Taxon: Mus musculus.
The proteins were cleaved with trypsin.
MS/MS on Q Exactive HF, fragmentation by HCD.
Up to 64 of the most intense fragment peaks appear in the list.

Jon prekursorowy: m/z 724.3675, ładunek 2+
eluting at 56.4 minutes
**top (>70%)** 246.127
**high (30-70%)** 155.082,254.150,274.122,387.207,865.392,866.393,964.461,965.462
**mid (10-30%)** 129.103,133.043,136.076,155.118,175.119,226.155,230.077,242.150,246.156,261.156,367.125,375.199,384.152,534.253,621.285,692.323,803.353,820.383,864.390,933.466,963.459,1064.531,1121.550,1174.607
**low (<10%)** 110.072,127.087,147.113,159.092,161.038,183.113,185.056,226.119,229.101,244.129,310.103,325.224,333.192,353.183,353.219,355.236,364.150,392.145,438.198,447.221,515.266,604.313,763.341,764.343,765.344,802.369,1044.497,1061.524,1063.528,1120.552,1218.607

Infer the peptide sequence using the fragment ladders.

The uncharged mass of the precursor at m/z 724.3675 (2+) is 1446.720 Da.

From a start of water plus a proton (19.018), the y ions read from the C-terminal end:
y1 147.113: +128.095 = K
y2 261.156: +114.043 = N
y 447.221: +186.065 = a gap, perhaps W, or A + D, or E + G
y 534.253: +87.032 = S
y 621.285: +87.032 = S
y 692.323: +71.038 = A
y 820.383: +128.060 = Q
y 933.466: +113.083 = L/I
y 1061.524: +128.058 = Q
y 1174.607: +113.083 = L/I
How far from the last y ion to MH+? 273.12 = a gap, perhaps C(+57.02) + L/I, or S + W

b-ion series, N-terminus onward, starting at 1.007 (a proton):
b2 274.122: +273.115 = a gap, perhaps C(+57.02) + L/I, or S + W
b3 387.207: +113.085 = L/I
b4 515.266: +128.059 = Q

So far the sequence reads [273.115 Da]LQLQASS[186.065 Da]NK, with masses in place of the unread parts. I and L are not distinguished.

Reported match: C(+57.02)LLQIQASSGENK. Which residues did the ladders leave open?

273.115 Da is C(+57.02)L, whose residues add up to 273.115.
186.065 Da is GE, whose residues add up to 186.064.
Whole peptide: calculated 1446.714 Da, measured 1446.720.

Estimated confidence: secure, 99%
Labelled peaks: 129.103 (y1-H2O); 133.043 (a1); 147.113 (y1); 244.129 (y2-NH3); 246.127 (a2); 261.156 (y2); 274.122 (b2); 355.236 (internal LLQ); 387.207 (b3); 447.221 (y4); 515.266 (b4); 534.253 (y5); 621.285 (y6); 692.323 (y7); 802.369 (y8-H2O); 803.353 (y8-NH3); 820.383 (y8); 933.466 (y9); 1044.497 (y10-NH3); 1061.524 (y10); 1174.607 (y11)